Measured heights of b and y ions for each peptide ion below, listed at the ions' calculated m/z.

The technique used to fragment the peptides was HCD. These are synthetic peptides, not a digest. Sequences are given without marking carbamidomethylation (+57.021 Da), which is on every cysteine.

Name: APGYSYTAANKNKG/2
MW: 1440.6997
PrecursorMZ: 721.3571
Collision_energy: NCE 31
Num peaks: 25
169.097 21 b2
204.134 17 y2
226.119 24 b3
318.177 18 y3
389.182 22 b4
446.272 11 y4
476.214 10 b5
560.315 8 y5
608.801 10 y11++
619.794 4 b12++
631.352 14 y6
637.312 15 y12++
639.277 6 b6
683.841 28 b13++
685.839 100 y13++
702.389 17 y7
740.325 5 b7
803.437 28 y8
811.362 7 b8
882.399 6 b9
966.500 19 y9
1053.532 56 y10
1124.537 9 b11
1216.596 9 y11
1273.617 29 y12

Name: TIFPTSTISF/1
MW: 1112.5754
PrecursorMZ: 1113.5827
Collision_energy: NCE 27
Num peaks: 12
215.139 13 b2
253.118 4 y2
362.207 7 b3
459.260 3 b4
560.308 5 b5
647.340 18 b6
655.330 2 y6
748.388 14 b7
752.383 100 y7
861.472 9 b8
899.451 54 y8
948.504 6 b9

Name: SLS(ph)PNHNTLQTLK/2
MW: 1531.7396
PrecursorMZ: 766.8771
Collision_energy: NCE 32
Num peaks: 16
147.113 35 y1
201.123 9 b2
260.197 15 y2
361.245 25 y3
368.122 7 b3
477.772 18 y8++
489.303 12 y4
534.793 7 y9++
583.320 100 y10++
602.387 5 y5
703.435 9 y6
817.478 22 y7
954.537 24 y8
1068.580 8 y9
1165.632 26 y10
1332.631 5 y11

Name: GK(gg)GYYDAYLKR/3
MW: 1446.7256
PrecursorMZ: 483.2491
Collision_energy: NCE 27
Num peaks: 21
175.119 5 y1
290.184 5 y4++
300.167 8 b2
303.214 6 y2
325.703 20 y5++
357.188 1 b3
383.216 4 y6++
416.298 16 y3
464.748 15 y7++
520.251 3 b4
546.280 7 y8++
574.790 100 y9++
579.361 15 y4
650.398 10 y5
683.315 2 b5
695.859 3 y10++
765.425 15 y6
798.342 5 b6
869.379 4 b7
928.489 12 y7
1148.573 2 y9

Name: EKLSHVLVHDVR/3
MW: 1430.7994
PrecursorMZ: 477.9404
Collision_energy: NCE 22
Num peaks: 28
175.119 4 y1
258.145 4 b2
263.640 19 y4++
274.187 97 y2
298.164 2 b5++
313.174 8 y5++
347.698 7 b6++
369.716 11 y6++
371.229 9 b3
389.214 11 y3
404.240 8 b7++
419.251 15 y7++
453.774 8 b8++
458.261 3 b4
487.780 16 y8++
522.303 6 b9++
526.273 35 y4
531.296 42 y9++
579.817 66 b10++
587.838 100 y10++
595.320 9 b5
625.342 30 y5
651.886 3 y11++
694.388 5 b6
738.426 24 y6
807.472 4 b7
837.494 4 y7
906.541 4 b8

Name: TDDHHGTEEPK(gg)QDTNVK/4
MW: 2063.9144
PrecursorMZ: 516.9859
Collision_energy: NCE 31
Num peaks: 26
147.113 30 y1
217.082 24 b2
246.181 12 y2
360.224 6 y3
382.652 14 b7++
447.173 19 b8++
454.529 22 b11+++
461.272 40 y4
497.215 10 b12+++
511.694 76 b9++
522.278 83 y8++
560.221 29 b10++
569.240 39 b14+++
576.299 95 y5
578.612 9 y14+++
586.799 6 y9++
616.954 19 y15+++
655.296 28 y16+++
681.289 8 b11++
701.844 10 y11++
704.357 100 y6
893.338 11 b8
910.378 6 b15++
946.495 7 y7
1022.381 47 b9
1043.548 10 y8

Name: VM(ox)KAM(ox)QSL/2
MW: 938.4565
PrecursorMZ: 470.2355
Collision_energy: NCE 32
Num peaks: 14
132.102 81 y1
219.134 100 y2
247.111 71 b2
347.184 34 y6++
361.172 9 b6++
375.206 12 b3
404.688 17 b7++
446.243 17 b4
494.228 22 y4
593.279 12 b5
693.360 88 y6
721.337 19 b6
808.369 12 b7
840.395 76 y7

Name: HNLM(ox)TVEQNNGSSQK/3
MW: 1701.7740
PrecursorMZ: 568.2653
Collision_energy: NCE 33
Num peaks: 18
147.113 18 y1
252.109 33 b2
256.618 49 b4++
275.171 18 y2
307.142 36 b5++
362.203 35 y3
365.193 59 b3
449.235 20 y4
506.257 73 y5
512.229 79 b4
613.276 100 b5
620.300 46 y6
712.345 42 b6
734.343 69 y7
841.387 30 b7
862.401 44 y8
969.446 16 b8
991.444 77 y9

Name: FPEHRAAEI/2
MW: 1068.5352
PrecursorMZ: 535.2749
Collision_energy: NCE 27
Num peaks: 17
132.102 3 y1
245.128 9 b2
261.145 3 y2
348.693 3 y6++
374.171 5 b3
405.206 10 b7++
413.214 4 y7++
461.741 100 y8++
469.728 23 b8++
511.230 2 b4
559.320 7 y5
667.331 4 b5
696.379 20 y6
809.405 5 b7
825.421 29 y7
922.474 13 y8
938.448 6 b8

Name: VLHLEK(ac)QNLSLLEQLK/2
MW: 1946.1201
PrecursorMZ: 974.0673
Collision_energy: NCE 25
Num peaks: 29
260.197 9 y2
350.219 34 b3
388.255 12 y3
463.303 14 b4
517.298 14 y4
592.345 12 b5
630.382 12 y5
715.922 4 b12++
743.466 4 y6
762.451 16 b6
780.443 5 b13++
830.498 17 y7
844.473 12 b14++
867.991 100 y14++
890.509 12 b7
901.015 9 b15++
924.533 3 y15++
943.582 4 y8
1004.552 4 b8
1057.625 14 y9
1117.636 12 b9
1185.684 17 y10
1204.668 8 b10
1317.753 4 b11
1355.789 18 y11
1430.837 11 b12
1484.832 26 y12
1559.879 5 b13
1597.916 19 y13

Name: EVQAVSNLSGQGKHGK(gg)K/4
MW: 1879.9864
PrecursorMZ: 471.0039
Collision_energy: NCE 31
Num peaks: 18
147.113 14 y1
229.118 4 b2
357.177 12 b3
428.214 13 b4
448.757 4 y7++
452.244 12 y12+++
477.267 35 y8++
520.783 100 y9++
527.282 11 b5
577.325 24 y10++
614.314 5 b6
634.347 17 y11++
649.839 10 b13++
677.863 37 y12++
727.397 6 y13++
762.916 5 y14++
768.448 9 y6
1040.560 6 y9

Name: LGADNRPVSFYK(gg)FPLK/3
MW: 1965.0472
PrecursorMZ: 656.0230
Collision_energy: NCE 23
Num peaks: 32
147.113 7 y1
171.113 16 b2
242.150 5 b3
260.197 2 y2
357.177 6 b4
357.250 8 y3
362.690 1 b7++
373.732 1 y5++
412.225 6 b8++
455.263 7 y6++
455.741 6 b9++
504.318 10 y4
528.797 5 y7++
529.275 8 b10++
572.313 4 y8++
610.807 5 b11++
627.321 5 b6
670.374 3 y10++
731.875 10 b12++
746.456 11 y5
748.425 3 y11++
805.446 19 y12++
823.442 6 b8
853.936 1 b14++
862.960 23 y13++
898.478 43 y14++
909.519 13 y6
910.474 17 b9
926.989 100 y15++
1056.588 4 y7
1057.542 8 b10
1143.620 5 y8

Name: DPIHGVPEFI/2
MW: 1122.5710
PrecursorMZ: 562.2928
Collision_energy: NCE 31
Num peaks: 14
132.102 34 y1
279.170 43 y2
310.164 2 b6++
326.171 1 b3
358.690 8 b7++
423.211 3 b8++
463.230 17 b4
496.745 2 b9++
505.266 16 y4
520.251 42 b5
619.320 100 b6
716.373 3 b7
845.415 69 b8
992.484 22 b9

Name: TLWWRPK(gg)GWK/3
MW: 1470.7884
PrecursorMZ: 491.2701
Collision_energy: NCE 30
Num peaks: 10
147.113 14 y1
215.139 13 b2
333.192 3 y2
390.214 6 y3
443.256 6 y6++
536.296 28 y7++
629.336 100 y8++
685.878 7 y9++
729.404 9 y5
885.505 4 y6